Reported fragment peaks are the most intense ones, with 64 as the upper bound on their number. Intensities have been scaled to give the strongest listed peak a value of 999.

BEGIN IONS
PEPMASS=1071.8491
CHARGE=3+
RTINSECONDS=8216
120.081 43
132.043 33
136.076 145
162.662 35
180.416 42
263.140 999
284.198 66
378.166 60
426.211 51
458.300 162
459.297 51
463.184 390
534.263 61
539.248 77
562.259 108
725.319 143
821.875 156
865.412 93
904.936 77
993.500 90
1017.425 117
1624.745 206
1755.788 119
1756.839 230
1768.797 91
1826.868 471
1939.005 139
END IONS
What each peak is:
263.140 → y2
1826.868 → b18
463.184 → int. PSYD
1624.745 → b16-H2O
821.875 → b16++
136.076 → immonium Y
725.319 → int. PSYDVY
1755.788 → b17
1017.425 → b10
904.936 → b18-H2O++
284.198 → int. ALV
378.166 → int. YDV
426.211 → y3
120.081 → immonium F
Top candidate: DDYGSGTAIHPQTGELLALVSTPSYDVYPF
Estimated confidence: 60%
Alternative assignments: none of these, 40%
Precursor neutral mass: 3212.525 Da

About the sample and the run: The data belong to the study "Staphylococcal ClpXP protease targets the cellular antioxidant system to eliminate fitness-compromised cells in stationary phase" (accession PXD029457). Sample: Staphylococcus aureus. The study asks how Staphylococcus aureus maintains population fitness in stationary phase after growth with excess glucose, proposing that acetate-induced protein damage triggers ClpXP-dependent cell death by degrading antioxidant capacity. Proteomes of a clpP mutant and wild type were compared in stationary phase, with three biological replicates per group. Digestion protease: trypsin. Instrument for these spectra: Orbitrap Fusion Lumos.